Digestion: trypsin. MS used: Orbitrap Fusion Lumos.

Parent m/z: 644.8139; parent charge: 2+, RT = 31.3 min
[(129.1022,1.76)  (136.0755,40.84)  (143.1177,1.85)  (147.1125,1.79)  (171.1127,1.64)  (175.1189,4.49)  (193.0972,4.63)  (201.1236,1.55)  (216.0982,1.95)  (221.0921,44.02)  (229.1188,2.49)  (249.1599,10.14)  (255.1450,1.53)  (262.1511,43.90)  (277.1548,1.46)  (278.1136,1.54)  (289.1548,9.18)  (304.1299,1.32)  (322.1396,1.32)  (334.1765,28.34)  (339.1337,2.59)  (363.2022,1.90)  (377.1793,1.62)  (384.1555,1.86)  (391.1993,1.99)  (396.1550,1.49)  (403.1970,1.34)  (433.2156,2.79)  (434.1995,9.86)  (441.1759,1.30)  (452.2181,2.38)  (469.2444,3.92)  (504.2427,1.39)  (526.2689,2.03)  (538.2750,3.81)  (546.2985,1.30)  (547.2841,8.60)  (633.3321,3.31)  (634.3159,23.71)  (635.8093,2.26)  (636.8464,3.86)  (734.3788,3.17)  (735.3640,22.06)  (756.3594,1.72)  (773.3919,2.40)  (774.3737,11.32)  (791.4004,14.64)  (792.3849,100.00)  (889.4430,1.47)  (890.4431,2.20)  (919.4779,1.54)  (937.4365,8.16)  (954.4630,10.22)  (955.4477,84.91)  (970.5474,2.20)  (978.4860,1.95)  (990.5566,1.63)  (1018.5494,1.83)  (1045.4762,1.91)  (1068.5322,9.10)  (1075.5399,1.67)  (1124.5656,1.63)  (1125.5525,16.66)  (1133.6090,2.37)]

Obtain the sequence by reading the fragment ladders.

For the precursor at m/z 644.8139 in charge state 2+, the neutral mass is 1287.613 Da.

In the y series, reading runs from the C-terminus and begins at water plus a proton (19.018):
y1 175.1189: +156.1011 = R
y2 262.1511: +87.0322 = S
y3 377.1793: +115.0282 = tentatively D
y4 434.1995: +57.0202 = G
y5 547.2841: +113.0846 = L/I
y6 634.3159: +87.0318 = S
y7 735.3640: +101.0481 = T
y8 792.3849: +57.0209 = G
y9 955.4477: +163.0628 = Y
y10 1068.5322: +113.0845 = L/I
y11 1125.5525: +57.0203 = G
How far from the last y ion to MH+? 163.07 = Y

We read the b series from the N-terminus, starting from a proton (1.007):
b2 221.0921: +220.0848 = maybe G + Y; order not shown
b3 334.1765: +113.0844 = L/I

Combined: YGLYGTSLG<115.0282>SR. These steps give only the mass of each gap. L stands for leucine or isoleucine, which have the same mass.

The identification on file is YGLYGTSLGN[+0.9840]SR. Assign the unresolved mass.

115.0282: N[+0.9840], 115.027 by calculation
Total: 1287.610 Da calculated, 1287.613 Da from the precursor.

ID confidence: 0.99
Assignments: 136.0755 = immonium Y | 143.1177 = int(GL-CO) | 171.1127 = int(GL) | 175.1189 = y1 | 193.0972 = a2 | 201.1236 = int(SL) | 221.0921 = b2 | 249.1599 = int(LY-CO) | 262.1511 = y2 | 277.1548 = int(LY) | 304.1299 = int(YGT-H2O) | 322.1396 = int(YGT) | 334.1765 = b3 | 377.1793 = y3 | 391.1993 = int(GLYG) | 434.1995 = y4 | 547.2841 = y5 | 634.3159 = y6 | 635.8093 = precursor-H2O 2+ | 735.3640 = y7 | 774.3737 = y8-H2O | 792.3849 = y8 | 937.4365 = y9-H2O | 955.4477 = y9 | 1068.5322 = y10 | 1125.5525 = y11